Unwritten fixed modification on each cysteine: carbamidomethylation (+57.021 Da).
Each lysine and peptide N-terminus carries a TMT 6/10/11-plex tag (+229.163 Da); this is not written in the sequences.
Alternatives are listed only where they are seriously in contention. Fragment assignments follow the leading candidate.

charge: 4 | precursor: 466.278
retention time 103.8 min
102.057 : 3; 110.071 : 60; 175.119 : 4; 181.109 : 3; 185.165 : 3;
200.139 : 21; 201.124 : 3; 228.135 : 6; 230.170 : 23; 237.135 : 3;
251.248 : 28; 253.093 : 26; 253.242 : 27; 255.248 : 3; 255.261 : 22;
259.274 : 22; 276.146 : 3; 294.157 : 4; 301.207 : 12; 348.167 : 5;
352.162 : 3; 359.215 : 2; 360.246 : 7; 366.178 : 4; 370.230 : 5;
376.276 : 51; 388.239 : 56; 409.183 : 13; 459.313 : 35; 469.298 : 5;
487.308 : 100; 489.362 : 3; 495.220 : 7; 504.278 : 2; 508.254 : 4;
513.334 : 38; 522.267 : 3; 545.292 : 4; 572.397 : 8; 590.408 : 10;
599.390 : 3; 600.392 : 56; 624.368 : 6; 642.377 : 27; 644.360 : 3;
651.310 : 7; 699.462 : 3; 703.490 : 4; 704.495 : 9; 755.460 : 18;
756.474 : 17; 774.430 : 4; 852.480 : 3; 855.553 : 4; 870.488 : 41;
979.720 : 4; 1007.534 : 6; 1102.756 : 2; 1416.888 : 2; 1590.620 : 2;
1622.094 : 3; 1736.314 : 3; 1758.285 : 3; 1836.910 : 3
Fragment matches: 376.276 y1, 513.334 y2, 642.377 y3, 755.460 y4, 870.488 y5, 504.278 y6^2, 301.207 b1, 388.239 b2, 487.308 b3, 600.392 b4, 699.462 b5, 855.553 b7, 624.368 y3-18, 852.480 y5-18, 370.230 b2-18, 469.298 b3-18, 360.246 a2, 459.313 a3, 572.397 a4, 237.135 internal VH, 253.093 internal HD, 294.157 internal GVH, 352.162 internal VHD, 366.178 internal HDL, 409.183 internal GVHD, 495.220 internal HDLE, 110.071 imm. H, 230.170 tag ion
Peptide: ASVLVGVHDLEHK
Assignment confidence: very high
Runners-up: nothing close
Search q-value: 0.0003 | From protein: CXXC motif containing zinc binding protein (MGAL_10B044146, A0A8B6HPX6) | Location: 56-68 | Protein's organism: Mytilus galloprovincialis | Precursor neutral mass: 1861.083 Da | Stretches of unproven order: G6-V7

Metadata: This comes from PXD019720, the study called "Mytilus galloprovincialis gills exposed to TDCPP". Organism of origin: Mytilus galloprovincialis. The sample: run type: fraction series; material: gills; mixed conditions: control, solvent control (acetone) and TDCPP 10 µg/L at 7 and 28 days; extract: high pH reversed-phase peptide fraction; fraction: fraction 5. Proteolysis: trypsin. Measurements were performed with LTQ Orbitrap Elite as the instrument.